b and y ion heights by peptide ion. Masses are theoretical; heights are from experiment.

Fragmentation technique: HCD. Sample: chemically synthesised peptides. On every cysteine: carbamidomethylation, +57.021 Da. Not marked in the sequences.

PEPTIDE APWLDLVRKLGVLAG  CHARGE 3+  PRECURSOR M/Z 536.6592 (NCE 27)
147.076[10] y2
169.097[20] b2
260.160[2] y3
355.176[6] b3
570.859[10] y11++
583.287[2] b5
627.401[32] y12++
674.909[6] b12++
720.440[100] y13++
731.451[6] b13++
768.967[20] y14++

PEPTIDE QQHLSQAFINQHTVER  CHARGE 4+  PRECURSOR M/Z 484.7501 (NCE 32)
175.119[48] y1
254.137[3] b4++
297.653[9] b5++
304.162[15] y2
321.172[23] y5++
361.683[6] b6++
381.868[3] y9+++
385.201[11] y6++
394.183[32] b3
397.201[6] b7++
403.230[30] y3
442.223[98] y7++
498.765[91] y8++
504.278[95] y4
507.267[7] b4
572.299[90] y9++
594.299[35] b5
607.817[50] y10++
641.337[100] y5
715.363[8] y12++
722.358[11] b6
769.395[44] y6
793.395[11] b7
883.438[88] y7
940.464[5] b8
996.522[20] y8
1143.591[7] y9

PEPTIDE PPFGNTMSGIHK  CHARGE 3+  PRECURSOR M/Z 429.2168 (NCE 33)
147.113[11] y1
195.113[3] b2
227.642[2] y4++
271.158[8] y5++
284.172[53] y2
342.181[8] b3
397.256[5] y3
399.203[24] b4
454.277[20] y4
513.246[45] b5
541.309[100] y5
546.269[1] y10++
570.269[9] b11++
594.795[2] y11++
614.293[61] b6
672.350[12] y6
745.334[3] b7
773.397[2] y7
944.462[5] y9
1091.530[3] y10

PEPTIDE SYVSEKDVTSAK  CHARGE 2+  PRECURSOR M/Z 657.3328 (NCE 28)
147.113[12] y1
251.103[88] b2
350.171[25] b3
482.751[38] y9++
505.298[12] y5
532.285[100] y10++
613.817[12] y11++
620.325[12] y6
748.420[25] y7
877.463[12] y8
964.495[75] y9
1063.563[38] y10